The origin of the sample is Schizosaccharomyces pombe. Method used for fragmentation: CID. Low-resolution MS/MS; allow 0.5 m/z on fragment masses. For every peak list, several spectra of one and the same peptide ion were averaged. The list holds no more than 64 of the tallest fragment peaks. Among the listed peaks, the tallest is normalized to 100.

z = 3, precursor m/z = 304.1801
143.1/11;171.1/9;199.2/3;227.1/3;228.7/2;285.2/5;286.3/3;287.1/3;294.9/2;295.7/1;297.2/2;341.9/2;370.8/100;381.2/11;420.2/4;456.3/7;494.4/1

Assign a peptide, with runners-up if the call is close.
AVFHPALR (confidence 99%)

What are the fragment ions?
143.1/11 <a2>;171.1/9 <b2>;199.2/3 <unknown>;227.1/3 <unknown>;228.7/2 <unknown>;285.2/5 <unknown>;286.3/3 <unknown>;287.1/3 <unknown>;294.9/2 <unknown>;295.7/1 <unknown>;297.2/2 <unknown>;341.9/2 <unknown>;370.8/100 <y6²⁺>;381.2/11 <unknown>;420.2/4 <y7²⁺>;456.3/7 <y4>;494.4/1 <unknown>

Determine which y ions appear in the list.
y4, y6 and y7.

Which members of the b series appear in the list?
b2.

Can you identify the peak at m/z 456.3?
The peak at m/z 456.3 is y4: the last 4 residues (PALR), charge 1+.